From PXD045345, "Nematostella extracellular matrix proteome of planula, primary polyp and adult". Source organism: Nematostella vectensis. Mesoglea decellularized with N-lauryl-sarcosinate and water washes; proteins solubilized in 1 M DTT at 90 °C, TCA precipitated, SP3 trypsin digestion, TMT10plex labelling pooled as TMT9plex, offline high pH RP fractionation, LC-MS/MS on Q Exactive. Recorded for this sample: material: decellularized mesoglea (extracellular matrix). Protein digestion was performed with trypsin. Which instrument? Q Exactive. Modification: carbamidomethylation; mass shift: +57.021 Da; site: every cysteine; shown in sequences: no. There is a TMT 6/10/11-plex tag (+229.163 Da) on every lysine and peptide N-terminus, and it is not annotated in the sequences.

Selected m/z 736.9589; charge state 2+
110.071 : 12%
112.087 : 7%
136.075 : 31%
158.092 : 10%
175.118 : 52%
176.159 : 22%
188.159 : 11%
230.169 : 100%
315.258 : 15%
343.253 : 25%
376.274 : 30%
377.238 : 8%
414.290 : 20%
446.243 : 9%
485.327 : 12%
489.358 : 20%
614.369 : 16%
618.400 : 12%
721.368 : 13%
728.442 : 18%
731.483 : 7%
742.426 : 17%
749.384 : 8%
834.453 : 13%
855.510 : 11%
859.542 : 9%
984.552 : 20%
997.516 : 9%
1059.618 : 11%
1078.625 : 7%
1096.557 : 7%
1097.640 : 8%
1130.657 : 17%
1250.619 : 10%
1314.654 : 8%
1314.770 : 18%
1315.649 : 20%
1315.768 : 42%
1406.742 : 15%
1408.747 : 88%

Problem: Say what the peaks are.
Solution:
intact tag 230.169
y1 376.274
b1 343.253
b7 984.552
y2 489.358
b2 414.290
p-NH3++ 728.442
y8 1130.657
b5 742.426
b4 614.369
a1 315.258
b3 485.327
y3 618.400
b6 855.510
y7 1059.618
y5 859.542
b8 1097.640
y4 731.483

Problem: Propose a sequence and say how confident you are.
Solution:
- LAAEQLELK (confidence 99%)

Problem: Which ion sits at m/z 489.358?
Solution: mz=489.358; ion=y2; description=the last 2 residues (LK), charge 1+

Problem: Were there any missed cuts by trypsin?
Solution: Zero.